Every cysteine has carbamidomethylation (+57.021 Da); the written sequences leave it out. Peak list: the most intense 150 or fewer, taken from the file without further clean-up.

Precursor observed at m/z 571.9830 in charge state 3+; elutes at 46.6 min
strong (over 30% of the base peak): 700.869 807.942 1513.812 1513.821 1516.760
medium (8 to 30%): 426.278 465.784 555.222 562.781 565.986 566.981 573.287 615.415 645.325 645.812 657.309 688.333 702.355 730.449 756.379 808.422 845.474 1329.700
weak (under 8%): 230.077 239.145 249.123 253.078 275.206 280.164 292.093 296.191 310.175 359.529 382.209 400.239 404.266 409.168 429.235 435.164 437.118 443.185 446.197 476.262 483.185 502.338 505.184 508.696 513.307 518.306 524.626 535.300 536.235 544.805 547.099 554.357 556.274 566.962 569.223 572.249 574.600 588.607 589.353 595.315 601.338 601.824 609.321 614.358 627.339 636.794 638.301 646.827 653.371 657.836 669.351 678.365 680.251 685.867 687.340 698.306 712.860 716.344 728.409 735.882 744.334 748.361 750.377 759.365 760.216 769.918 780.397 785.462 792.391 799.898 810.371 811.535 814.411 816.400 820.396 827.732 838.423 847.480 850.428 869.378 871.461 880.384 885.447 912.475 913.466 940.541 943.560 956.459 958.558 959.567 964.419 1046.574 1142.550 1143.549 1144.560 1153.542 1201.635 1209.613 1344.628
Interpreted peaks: y(2) (275.21), b(3)-H2O (296.19), AQNE internal (443.19), y(4) (502.34), b(5) (513.31), y(9)-H2O++ (535.30), precursor-H2O+++ (565.99), y(5) (615.42), b(6) (627.34), y(12)++ (700.87), y(6) (730.45), b(7) (756.38), y(14)++ (807.94), y(7) (845.47), y(8)-H2O (940.54), y(8) (958.56), y(8) 13C (959.57), y(10) (1201.64), y(11) (1329.70), y(13) (1513.82)
First choice: VTLAQNELN(deam)DLVQKK, 99%
Modified residues: deamidation on N9
Monoisotopic mass: 1712.9309 Da
Matched intensity: 29%
Protein: Outer membrane protein beta-barrel domain-containing protein (Fjoh_1789, A5FIZ8)
Protein positions: 87-101
Species: Flavobacterium johnsoniae
Neutral mass: 1712.927 Da
Order not fixed by the main ion series: V12-Q13

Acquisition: The sample was taken from Flavobacterium johnsoniae. Recorded for this sample: medium: CYE medium. The peptides result from digestion with trypsin. Data were collected on timsTOF Pro.